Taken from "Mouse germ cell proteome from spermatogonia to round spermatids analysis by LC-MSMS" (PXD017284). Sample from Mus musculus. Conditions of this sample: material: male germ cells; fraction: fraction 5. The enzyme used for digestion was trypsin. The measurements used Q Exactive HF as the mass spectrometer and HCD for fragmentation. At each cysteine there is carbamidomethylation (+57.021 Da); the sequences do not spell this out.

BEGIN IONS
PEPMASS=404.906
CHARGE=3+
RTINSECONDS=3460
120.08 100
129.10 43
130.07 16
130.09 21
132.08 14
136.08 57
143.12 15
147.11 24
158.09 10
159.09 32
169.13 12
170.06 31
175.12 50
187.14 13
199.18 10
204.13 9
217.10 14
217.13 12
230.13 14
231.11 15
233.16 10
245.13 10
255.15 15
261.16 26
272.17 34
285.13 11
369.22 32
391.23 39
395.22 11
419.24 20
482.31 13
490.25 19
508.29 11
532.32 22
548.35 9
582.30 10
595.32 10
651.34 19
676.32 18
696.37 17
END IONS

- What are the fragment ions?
  175.12: y1 +R
272.17: y2 +P
369.22: y3 +P
482.31: y4 +L
391.23: y7 2+ +ALD
158.09: y1-NH3
255.15: y2-NH3
120.08: immonium F

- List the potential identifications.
  * KVGFALDLPPR	very high, 99%

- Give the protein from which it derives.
  WW domain-binding protein 11 (Wbp11, Q923D5), residues 218 to 228.

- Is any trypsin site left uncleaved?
  1 (after K1).